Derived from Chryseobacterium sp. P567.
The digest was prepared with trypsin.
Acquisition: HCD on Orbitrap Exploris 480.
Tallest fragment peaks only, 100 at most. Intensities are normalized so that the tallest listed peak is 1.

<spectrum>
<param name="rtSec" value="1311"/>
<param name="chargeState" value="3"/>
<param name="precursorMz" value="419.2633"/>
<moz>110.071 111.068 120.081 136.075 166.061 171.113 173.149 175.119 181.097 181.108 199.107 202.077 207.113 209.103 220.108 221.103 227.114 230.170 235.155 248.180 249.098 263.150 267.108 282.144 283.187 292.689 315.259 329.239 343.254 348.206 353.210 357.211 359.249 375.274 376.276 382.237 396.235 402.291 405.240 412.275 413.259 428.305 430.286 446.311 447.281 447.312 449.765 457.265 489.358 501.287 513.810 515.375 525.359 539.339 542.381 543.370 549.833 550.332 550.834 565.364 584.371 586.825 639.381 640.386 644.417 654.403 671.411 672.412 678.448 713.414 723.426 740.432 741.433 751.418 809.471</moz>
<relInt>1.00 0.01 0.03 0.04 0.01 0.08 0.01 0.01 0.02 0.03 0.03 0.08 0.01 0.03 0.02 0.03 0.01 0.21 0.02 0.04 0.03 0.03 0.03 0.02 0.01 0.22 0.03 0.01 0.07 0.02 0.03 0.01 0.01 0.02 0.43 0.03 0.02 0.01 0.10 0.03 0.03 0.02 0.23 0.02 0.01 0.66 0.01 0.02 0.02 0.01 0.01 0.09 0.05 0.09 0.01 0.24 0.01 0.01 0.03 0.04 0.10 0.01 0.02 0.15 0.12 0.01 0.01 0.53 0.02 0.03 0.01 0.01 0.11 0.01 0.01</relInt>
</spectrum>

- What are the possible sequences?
  * [TMT6plex]-ISLEHAK[TMT6plex]: 0.90
* [TMT6plex]-ISIEHAK[TMT6plex]: 0.10

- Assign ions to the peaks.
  {"110.07": "imm. H", "447.31": "y2", "672.41": "b4", "376.28": "y1", "543.37": "b3", "430.29": "b2", "292.69": "y3^2", "230.17": "tag ion", "644.42": "a4", "584.37": "y3", "405.24": "b5^2", "515.38": "a3", "343.25": "b1", "525.36": "b3-H2O", "413.26": "precursor-H2O^3", "315.26": "a1", "209.10": "HA internal", "249.10": "EH-H2O internal", "412.28": "b2-H2O", "713.41": "y4", "181.11": "HA-CO internal", "267.11": "EH internal", "396.24": "b5-H2O^2", "348.21": "y4-H2O^2", "457.27": "y6^2", "359.25": "y1-NH3", "402.29": "a2", "654.40": "b4-H2O", "357.21": "y4^2", "809.47": "b5"}

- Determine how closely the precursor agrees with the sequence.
  The deviation from the calculated m/z of 419.2640 is -1.7 ppm.

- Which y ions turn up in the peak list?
  y1, y2, y3, y4 and y6.

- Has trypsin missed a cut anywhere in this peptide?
  No missed cleavages.